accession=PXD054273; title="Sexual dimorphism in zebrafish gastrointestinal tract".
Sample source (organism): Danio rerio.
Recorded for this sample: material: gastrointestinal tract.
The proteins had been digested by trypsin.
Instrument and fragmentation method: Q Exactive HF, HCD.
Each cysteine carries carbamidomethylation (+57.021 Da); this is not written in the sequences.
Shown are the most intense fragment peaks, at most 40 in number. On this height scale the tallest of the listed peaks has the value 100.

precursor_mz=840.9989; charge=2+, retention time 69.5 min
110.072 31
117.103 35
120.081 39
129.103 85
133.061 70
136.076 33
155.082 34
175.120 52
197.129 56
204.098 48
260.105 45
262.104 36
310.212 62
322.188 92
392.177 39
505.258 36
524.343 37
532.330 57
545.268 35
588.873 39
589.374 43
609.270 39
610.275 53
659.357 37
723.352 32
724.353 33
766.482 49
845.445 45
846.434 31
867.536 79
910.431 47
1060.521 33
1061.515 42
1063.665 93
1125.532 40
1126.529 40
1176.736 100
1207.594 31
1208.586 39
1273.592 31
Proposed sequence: NSKPLIITPVIITSAN
Posterior probability: 90%
Competing matches: none close
Monoisotopic mass: 1679.9822 Da | Intensity explained: 35% | Cleavages seen: 7 of 15 | Source protein: Bloodthirsty-related gene family, member 31 (btr31, A0A0R4IVY0) | Position in protein: 327-342 | Taxon: Danio rerio | Residues the ladder does not order: N1-I7, P9-V10, T13-S14
Explained peaks: 133.061 y1, 204.098 y2, 310.212 PVI internal, 392.177 y4, 505.258 y5, 524.343 PVIIT internal, 532.330 b10^2, 588.873 b11^2, 589.374 b11^2 13C, 766.482 b7, 867.536 b8, 1176.736 b11